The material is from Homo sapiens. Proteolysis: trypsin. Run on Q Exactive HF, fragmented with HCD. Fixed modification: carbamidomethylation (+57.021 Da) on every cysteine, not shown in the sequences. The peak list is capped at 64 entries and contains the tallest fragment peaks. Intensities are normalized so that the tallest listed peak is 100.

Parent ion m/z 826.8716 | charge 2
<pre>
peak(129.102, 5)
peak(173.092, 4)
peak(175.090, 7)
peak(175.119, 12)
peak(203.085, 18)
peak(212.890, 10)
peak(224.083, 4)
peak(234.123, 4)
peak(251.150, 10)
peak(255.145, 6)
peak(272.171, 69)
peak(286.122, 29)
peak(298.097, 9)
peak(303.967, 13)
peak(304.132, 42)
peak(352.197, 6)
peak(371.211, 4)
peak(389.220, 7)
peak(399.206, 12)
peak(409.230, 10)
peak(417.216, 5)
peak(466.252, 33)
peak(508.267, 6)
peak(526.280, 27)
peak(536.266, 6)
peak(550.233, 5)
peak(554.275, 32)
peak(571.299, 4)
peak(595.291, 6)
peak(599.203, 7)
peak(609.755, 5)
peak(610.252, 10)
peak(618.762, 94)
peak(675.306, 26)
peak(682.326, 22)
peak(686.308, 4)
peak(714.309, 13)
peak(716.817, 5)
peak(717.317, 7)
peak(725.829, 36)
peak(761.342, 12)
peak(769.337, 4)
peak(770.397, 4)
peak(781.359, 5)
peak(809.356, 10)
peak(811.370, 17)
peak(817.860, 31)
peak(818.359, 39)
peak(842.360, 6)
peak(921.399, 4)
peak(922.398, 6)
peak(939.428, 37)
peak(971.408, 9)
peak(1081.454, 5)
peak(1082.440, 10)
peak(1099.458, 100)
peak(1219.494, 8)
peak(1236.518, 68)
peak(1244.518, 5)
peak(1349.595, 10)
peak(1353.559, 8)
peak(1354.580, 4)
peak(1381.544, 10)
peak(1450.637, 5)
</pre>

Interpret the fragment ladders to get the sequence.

The precursor at m/z 826.8716, charge 2+, has a neutral mass of 1651.729 Da.

y series read C-terminus first; origin at water plus a proton (19.018):
y1 175.119: +156.101 = R
y2 272.171: +97.052 = P
y3 409.230: +137.059 = H
y4 466.252: +57.022 = G
y5 595.291: +129.039 = E
y6 682.326: +87.035 = S
y7 811.370: +129.044 = E
y8 939.428: +128.058 = Q
y9 1099.458: +160.030 = C(+57.02)
y10 1236.518: +137.060 = H
y11 1349.595: +113.077 = L/I
y12 1450.637: +101.042 = T
End of the y ladder to MH+: 202.10 = perhaps T + T

In the b series, reading runs from the N-terminus and begins at a proton (1.007):
b2 203.085: +202.078 = perhaps A + M, or D + S, or T + T (order unknown)
b3 304.132: +101.047 = T
b4 417.216: +113.084 = L/I
b5 554.275: +137.059 = H
b6 714.309: +160.034 = C(+57.02)
b7 842.360: +128.051 = Q
b8 971.408: +129.048 = E

Putting the steps together: [202.078]TLHCQESEGHPR. This is not a full sequence. Read L as L or I.

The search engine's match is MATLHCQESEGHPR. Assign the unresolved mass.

202.078: MA, 202.078 by calculation
The peptide's calculated mass is 1651.720 Da.

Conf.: 0.99
Assignments: 175.119 y1, 272.171 y2, 409.230 y3, 466.252 y4, 595.291 y5, 682.326 y6, 811.370 y7, 939.428 y8, 1099.458 y9, 550.233 y9++, 1236.518 y10, 618.762 y10++, 1349.595 y11, 675.306 y11++, 1450.637 y12, 725.829 y12++, 761.342 y13++, 203.085 b2, 304.132 b3, 417.216 b4, 554.275 b5, 714.309 b6, 842.360 b7, 971.408 b8, 255.145 y2-NH3, 922.398 y8-NH3, 1081.454 y9-H2O, 1082.440 y9-NH3, 1219.494 y10-NH3, 609.755 y10-H2O++, 610.252 y10-NH3++, 716.817 y12-H2O++, 717.317 y12-NH3++, 286.122 b3-H2O, 399.206 b4-H2O, 536.266 b5-H2O, 175.090 a2, 389.220 a4, 526.280 a5, 686.308 a6, 817.860 prec-H2O++, 818.359 prec-NH3++, 173.092 int AT, 251.150 int LH, 298.097 int HC, 352.197 int TLH